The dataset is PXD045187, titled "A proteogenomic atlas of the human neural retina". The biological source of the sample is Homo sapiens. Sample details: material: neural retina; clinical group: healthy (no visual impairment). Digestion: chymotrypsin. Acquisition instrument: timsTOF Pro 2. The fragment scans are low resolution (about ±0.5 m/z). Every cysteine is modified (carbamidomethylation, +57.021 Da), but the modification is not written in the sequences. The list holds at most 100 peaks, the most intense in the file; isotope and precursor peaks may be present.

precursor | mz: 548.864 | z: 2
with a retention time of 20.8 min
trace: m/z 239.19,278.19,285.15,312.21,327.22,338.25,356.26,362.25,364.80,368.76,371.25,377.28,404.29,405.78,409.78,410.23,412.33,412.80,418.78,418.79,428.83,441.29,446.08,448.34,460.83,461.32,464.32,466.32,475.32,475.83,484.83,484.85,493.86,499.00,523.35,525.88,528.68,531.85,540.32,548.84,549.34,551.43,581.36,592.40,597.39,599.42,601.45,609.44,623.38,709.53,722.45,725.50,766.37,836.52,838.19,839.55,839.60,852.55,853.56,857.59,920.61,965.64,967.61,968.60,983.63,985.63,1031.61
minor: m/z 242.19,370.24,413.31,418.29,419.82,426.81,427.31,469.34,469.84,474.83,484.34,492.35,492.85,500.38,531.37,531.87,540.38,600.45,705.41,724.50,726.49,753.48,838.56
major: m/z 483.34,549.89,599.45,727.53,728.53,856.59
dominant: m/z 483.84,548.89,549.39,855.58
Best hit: IQQKVRVLL [high, 99%]
Calculated monoisotopic mass: 1095.7128 Da; Cleavages seen: 8 of 8; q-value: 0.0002; Species: Homo sapiens; Precursor neutral mass: 1095.713 Da; Order taken from the database: none
Peak annotations:
242.19 b2
370.24 b3
371.25 b3 13C
426.81 b7^2
483.34 b8^2 or y4-NH3
492.35 y8^2
500.38 y4
597.39 b5
599.45 y5
600.45 y5 13C
727.53 y6
728.53 y6 13C
753.48 b6
838.56 y7-NH3
839.55 y7-NH3 13C
852.55 b7
853.56 b7 13C
855.58 y7
856.59 y7 13C
965.64 b8
983.63 y8